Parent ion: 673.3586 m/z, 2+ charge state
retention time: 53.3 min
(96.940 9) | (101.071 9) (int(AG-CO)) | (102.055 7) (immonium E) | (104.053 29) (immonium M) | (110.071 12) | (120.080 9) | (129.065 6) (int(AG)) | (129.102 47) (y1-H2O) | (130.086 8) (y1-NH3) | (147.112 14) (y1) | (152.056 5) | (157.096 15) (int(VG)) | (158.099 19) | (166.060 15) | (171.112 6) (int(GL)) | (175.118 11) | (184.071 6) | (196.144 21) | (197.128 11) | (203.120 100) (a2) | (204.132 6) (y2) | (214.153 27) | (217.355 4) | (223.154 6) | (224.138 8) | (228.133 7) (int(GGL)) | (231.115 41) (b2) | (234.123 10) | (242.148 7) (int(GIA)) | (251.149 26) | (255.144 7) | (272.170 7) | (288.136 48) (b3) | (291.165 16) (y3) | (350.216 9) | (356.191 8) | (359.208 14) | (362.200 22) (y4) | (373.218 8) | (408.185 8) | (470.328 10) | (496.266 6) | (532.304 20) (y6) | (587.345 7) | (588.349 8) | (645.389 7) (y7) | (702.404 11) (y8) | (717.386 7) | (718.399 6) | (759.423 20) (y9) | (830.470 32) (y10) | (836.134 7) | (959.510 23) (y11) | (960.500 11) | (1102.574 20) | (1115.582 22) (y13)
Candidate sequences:
#1 MVGVEAGGLGIASGK	secure, 99%
Monoisotopic mass: 1344.7071 Da
Intensity explained: 61%
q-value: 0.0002
Organism: Nitrospira moscoviensis
Observed mass: 1344.703 Da
Order not fixed by the main ion series: M1-V2, G10-I11

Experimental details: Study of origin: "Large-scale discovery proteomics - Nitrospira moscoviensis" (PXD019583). The sample derives from Nitrospira moscoviensis. Sample conditions: run type: fraction series; strain: M-1; genome: NZ_CP011801.1; material: cells; medium: NOB mineral salts medium with nitrite; setting: membrane bioreactor, steady state; extract: soluble protein fraction, high pH reversed-phase fractionated; fraction: high pH fraction 5. Digestion: trypsin. Which instrument? Q Exactive.